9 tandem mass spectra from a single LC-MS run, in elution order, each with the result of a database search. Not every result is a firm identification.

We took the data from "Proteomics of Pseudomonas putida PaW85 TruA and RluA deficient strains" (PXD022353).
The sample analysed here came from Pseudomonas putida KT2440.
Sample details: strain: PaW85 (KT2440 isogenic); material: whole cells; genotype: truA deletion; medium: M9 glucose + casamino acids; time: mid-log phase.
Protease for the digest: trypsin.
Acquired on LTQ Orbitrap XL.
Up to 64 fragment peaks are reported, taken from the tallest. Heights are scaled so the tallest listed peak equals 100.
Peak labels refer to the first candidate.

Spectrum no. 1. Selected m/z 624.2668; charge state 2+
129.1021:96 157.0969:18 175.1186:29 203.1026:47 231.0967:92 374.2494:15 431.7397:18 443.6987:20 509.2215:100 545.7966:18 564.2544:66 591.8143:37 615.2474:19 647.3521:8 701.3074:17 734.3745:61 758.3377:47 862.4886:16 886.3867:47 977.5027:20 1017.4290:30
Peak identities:
y_11++	509.2215
b_2+	231.0967
y_6+	564.2544
y_10+	886.3867
y_8+	758.3377
a_2+	203.1026
y_11+	1017.4290
y_1+	175.1186
y_10++	443.6987
y_7+	701.3074
Proposed sequence: TEMGAGHGGMSGR
Certainty: 99%
Mods: none
Chemical formula: C47H78N18O18S2
Intensity explained: 60%
Backbone bonds with an ion: 6 of 12
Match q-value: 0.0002
Neutral mass: 1246.519 Da
Residues the ladder does not order: T1-E2, G4-A5, G8-G12

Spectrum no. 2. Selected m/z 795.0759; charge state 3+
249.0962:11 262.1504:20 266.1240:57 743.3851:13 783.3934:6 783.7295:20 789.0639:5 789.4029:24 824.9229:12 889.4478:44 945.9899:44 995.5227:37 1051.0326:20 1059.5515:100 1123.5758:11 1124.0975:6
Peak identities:
y_19++	1059.5515
b_2+	266.1240
y_16++	889.4478
y_17++	945.9899
y_18++	995.5227
parent-NH3+++	789.4029
y_19-NH3++	1051.0326
y_2+	262.1504
y_15++	824.9229
b_2-NH3+	249.0962
y_20++	1123.5758
Proposed sequence: HQQVIETGGLHVIASERHESR
Certainty: 90%
Mods: none
Chemical formula: C100H163N35O33
Intensity explained: 88%
Backbone bonds with an ion: 7 of 20
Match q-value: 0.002
Neutral mass: 2382.206 Da
Residues the ladder does not order: T7-E19, S20-R21

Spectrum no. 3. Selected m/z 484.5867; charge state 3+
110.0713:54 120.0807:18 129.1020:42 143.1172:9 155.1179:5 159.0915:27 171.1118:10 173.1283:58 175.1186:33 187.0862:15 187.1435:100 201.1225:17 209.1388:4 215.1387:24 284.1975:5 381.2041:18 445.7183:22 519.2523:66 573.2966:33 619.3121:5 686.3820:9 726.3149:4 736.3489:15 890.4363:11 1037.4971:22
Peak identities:
a_2+	187.1435
y_9++	519.2523
TV-CO internal	173.1283
y_1+	175.1186
y_5-NH3+	573.2966
b_2+	215.1387
y_9+	1037.4971
y_8++	445.7183
immonium F	120.0807
TV internal	201.1225
y_8+	890.4363
y_11++	619.3121
Proposed sequence: TLTVFGENTEKGR
Certainty: 90%
Mods: none
Chemical formula: C62H102N18O22
Intensity explained: 65%
Backbone bonds with an ion: 4 of 12
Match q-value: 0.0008
Neutral mass: 1450.738 Da
Residues the ladder does not order: T1-L2, T3-V4, G6-G12

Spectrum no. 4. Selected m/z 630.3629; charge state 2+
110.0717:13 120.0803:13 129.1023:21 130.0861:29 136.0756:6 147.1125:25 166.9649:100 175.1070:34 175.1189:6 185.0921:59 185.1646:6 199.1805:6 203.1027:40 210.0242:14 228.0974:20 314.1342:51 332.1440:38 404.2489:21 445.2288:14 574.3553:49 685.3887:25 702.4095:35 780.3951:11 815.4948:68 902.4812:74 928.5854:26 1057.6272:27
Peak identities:
y_8+	815.4948
b_2-H2O+	185.0921
b_3-H2O+	314.1342
y_6+	574.3553
b_2+	203.1027
b_3+	332.1440
y_7+	702.4095
a_2+	175.1070
y_1-NH3+	130.0861
y_10+	1057.6272
y_9+	928.5854
y_7-NH3+	685.3887
y_1+	147.1125
y_4+	404.2489
y_1-H2O+	129.1023
b_4+	445.2288
Proposed sequence: TTELLQGIGTVK
Certainty: 99%
Mods: none
Chemical formula: C55H98N14O19
Intensity explained: 68%
Backbone bonds with an ion: 7 of 11
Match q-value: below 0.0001
Neutral mass: 1258.711 Da
Residues the ladder does not order: G7-I8, G9-V11

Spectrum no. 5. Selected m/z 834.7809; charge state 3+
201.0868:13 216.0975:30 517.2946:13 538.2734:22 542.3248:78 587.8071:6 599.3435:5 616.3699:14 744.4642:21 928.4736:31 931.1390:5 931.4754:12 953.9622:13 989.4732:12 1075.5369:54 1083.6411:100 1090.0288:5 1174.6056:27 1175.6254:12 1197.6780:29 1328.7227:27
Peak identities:
y_10+	1083.6411
y_10++	542.3248
b_10+	1075.5369
b_9+	928.4736
y_11+	1197.6780
y_12+	1328.7227
b_11+	1174.6056
b_10++	538.2734
y_7+	744.4642
y_6+	616.3699
b_2+	201.0868
y_5+	517.2946
b_11++	587.8071
y_11++	599.3435
Proposed sequence: AEASLKEQAFVMNPEIKVGELAK
Certainty: 90%
Mods: none
Chemical formula: C111H184N28O35S
Intensity explained: 83%
Backbone bonds with an ion: 9 of 22
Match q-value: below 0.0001
Neutral mass: 2501.321 Da
Residues the ladder does not order: A1-E2, A3-A9, P14-I16, G19-K23

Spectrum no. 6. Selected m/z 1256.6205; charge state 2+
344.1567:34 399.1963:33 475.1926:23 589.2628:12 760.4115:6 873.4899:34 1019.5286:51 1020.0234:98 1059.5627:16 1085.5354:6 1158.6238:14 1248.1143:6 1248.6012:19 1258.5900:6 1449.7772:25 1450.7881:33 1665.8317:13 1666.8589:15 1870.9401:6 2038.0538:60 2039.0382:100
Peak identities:
y_19++ iso1	1020.0234
y_19+	2038.0538
y_19++	1019.5286
y_8+	873.4899
b_4+	344.1567
y_13+ iso1	1450.7881
y_13+	1449.7772
b_5+	475.1926
y_10+	1059.5627
y_11+	1158.6238
y_15+	1665.8317
PAGFTD internal	589.2628
parent-NH3++	1248.1143
y_7+	760.4115
Proposed sequence: SAANMPAGFTDYKVADISLAAWGR
Certainty: 90%
Mods: none
Chemical formula: C112H170N30O34S
Intensity explained: 70%
Backbone bonds with an ion: 8 of 23
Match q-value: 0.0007
Neutral mass: 2511.226 Da
Residues the ladder does not order: S1-N4, P6-F9, T10-D11, Y12-K13, A15-D16, S18-R24

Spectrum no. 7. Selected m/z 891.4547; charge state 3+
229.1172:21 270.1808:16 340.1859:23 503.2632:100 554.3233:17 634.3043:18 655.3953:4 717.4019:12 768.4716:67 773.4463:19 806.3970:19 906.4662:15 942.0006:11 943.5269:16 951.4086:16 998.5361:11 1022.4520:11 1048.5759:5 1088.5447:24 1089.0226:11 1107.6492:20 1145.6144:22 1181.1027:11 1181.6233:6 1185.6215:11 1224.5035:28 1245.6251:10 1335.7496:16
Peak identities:
y_4+	503.2632
b_7+	768.4716
y_11+	1224.5035
PIE internal	340.1859
EV internal	229.1172
b_10+	1107.6492
y_22+++	806.3970
y_5+	634.3043
b_10++	554.3233
b_12+	1335.7496
y_8+	951.4086
y_9+	1022.4520
Proposed sequence: RVTVAQLPIEVELSDADAMMPQMK
Certainty: 65%
Other candidates: RVTVAQLPLEVELSDADAMMPQMK (25%)
The sequence fits with Ile and with Leu.
Neutral mass: 2671.342 Da

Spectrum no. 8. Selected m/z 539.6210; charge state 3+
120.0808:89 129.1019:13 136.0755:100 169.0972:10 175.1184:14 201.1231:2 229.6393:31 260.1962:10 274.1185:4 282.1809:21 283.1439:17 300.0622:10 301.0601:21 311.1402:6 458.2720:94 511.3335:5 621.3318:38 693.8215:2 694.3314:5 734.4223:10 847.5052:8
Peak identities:
immonium Y	136.0755
y_4+	458.2720
immonium F	120.0808
y_5+	621.3318
y_4++	229.6393
PAL internal	282.1809
FY-CO internal	283.1439
y_1+	175.1184
y_6+	734.4223
PA internal	169.0972
y_7+	847.5052
FY internal	311.1402
b_3-H2O+	274.1185
Proposed sequence: GSFFYPALLYPVSR
Certainty: 90%
Mods: none
Chemical formula: C80H113N17O19
Intensity explained: 87%
Backbone bonds with an ion: 5 of 13
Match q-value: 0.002
Neutral mass: 1615.841 Da
Residues the ladder does not order: G1-A7, P11-S13

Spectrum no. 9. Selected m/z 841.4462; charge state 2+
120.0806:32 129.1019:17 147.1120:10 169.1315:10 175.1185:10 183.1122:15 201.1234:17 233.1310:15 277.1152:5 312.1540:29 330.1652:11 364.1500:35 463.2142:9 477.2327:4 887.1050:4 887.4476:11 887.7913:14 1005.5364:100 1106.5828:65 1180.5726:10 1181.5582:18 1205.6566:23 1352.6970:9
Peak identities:
y_8+	1005.5364
y_9+	1106.5828
SEF internal	364.1500
immonium F	120.0806
b_3-H2O+	312.1540
y_10+	1205.6566
b_2+	201.1234
y_1-H2O+	129.1019
b_2-H2O+	183.1122
b_3+	330.1652
y_1+	147.1120
SEFV internal	463.2142
EF internal	277.1152
b_4+	477.2327
Proposed sequence: ISEFVTPQMLEFLK
Certainty: 90%
Mods: none
Chemical formula: C79H124N16O22S
Intensity explained: 78%
Backbone bonds with an ion: 6 of 13
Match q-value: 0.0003
Neutral mass: 1680.878 Da
Residues the ladder does not order: I1-S2, P7-L13